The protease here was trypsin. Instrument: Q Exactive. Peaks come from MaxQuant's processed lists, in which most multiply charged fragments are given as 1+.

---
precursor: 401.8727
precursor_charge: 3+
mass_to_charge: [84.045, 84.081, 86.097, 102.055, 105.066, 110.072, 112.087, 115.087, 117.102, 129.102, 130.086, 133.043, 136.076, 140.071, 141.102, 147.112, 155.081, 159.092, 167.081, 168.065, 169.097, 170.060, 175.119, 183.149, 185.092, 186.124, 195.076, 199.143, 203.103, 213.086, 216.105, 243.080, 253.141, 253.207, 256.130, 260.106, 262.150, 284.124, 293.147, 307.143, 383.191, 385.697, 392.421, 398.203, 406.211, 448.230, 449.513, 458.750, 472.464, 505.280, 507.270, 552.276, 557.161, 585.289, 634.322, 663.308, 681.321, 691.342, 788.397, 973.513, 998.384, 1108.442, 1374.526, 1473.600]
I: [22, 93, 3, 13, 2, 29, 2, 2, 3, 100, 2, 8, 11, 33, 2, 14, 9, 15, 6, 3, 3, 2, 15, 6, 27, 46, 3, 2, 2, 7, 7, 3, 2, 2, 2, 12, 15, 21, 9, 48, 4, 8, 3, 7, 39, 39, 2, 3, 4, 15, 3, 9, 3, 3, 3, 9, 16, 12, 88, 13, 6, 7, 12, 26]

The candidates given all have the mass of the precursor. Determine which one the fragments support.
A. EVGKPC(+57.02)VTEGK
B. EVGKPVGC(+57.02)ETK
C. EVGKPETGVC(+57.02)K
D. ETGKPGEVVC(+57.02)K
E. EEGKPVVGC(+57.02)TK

D, that is, ETGKPGEVVC(+57.02)K.

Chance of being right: 99%
Peaks accounted for: E-H2O immonium 84.045, K-NH3 immonium 84.081, a1 102.055, y1-H2O 129.102, y1-NH3 130.086, C(cam) immonium 133.043, y1 147.112, a2 203.103, b2-H2O 213.086, y4++ 253.141, internal PGE 284.124, y2 307.143, internal PGEV 383.191, y7-H2O++ 385.697, b4-H2O 398.203, y3 406.211, y8++ 458.750, y4 505.280, b6-H2O 552.276, y5 634.322, b7-H2O 681.321, y6 691.342, y7 788.397, y9 973.513